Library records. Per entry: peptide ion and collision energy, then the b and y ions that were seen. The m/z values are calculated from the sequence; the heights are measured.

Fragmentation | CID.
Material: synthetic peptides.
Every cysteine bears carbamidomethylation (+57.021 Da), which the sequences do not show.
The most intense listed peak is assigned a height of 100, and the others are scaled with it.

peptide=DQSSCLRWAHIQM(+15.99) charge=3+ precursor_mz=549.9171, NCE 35
166.053	1	y1
244.093	11	b2
272.631	1	y4^2+
294.112	1	y2
308.150	1	y5^2+
331.125	1	b3
401.189	1	y6^2+
407.196	1	y3
418.157	1	b4
424.190	1	b7^2+
479.240	2	y7^2+
517.230	2	b8^2+
535.782	1	y8^2+
544.255	3	y4
578.188	1	b5
615.797	2	y9^2+
621.278	1	b10^2+
659.313	20	y10^2+
677.820	1	b11^2+
691.272	1	b6
702.829	100	y11^2+
741.849	10	b12^2+
801.371	1	y6
847.373	1	b7
957.472	1	y7
1104.489	1	b9
1241.548	1	b10

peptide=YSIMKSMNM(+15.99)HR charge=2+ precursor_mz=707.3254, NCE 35
251.103	2	b2
312.165	7	b5^2+
312.178	7	y2
364.187	13	b3
396.168	5	y6^2+
421.201	3	b7^2+
459.213	11	y3
460.215	10	y7^2+
478.222	2	b8^2+
495.227	8	b4
525.736	39	y8^2+
551.740	2	b9^2+
573.256	21	y4
582.278	29	y9^2+
620.270	9	b10^2+
623.322	7	b5
625.794	20	y10^2+
791.329	100	y6
841.395	4	b7
919.424	42	y7
955.438	4	b8
1050.464	21	y8
1102.473	5	b9
1163.548	3	y9
1239.532	16	b10

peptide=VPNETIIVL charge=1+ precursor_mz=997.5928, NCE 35
311.171	1	b3
344.254	1	y3
440.214	7	b4
457.338	1	y4
541.262	7	b5
558.386	1	y5
654.346	43	b6
687.429	1	y6
767.430	100	b7
801.472	1	y7
866.498	99	b8
898.524	2	y8

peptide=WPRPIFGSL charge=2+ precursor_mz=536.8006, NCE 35
219.134	17	y2
276.155	8	y3
284.139	3	b2
395.235	1	y7^2+
399.227	3	b6^2+
423.224	31	y4
427.737	10	b7^2+
440.240	15	b3
443.761	9	y8^2+
471.253	100	b8^2+
536.308	1	y5
537.293	1	b4
633.361	33	y6
650.377	41	b5
789.462	16	y7
797.446	32	b6
854.467	31	b7
886.515	34	y8
941.499	33	b8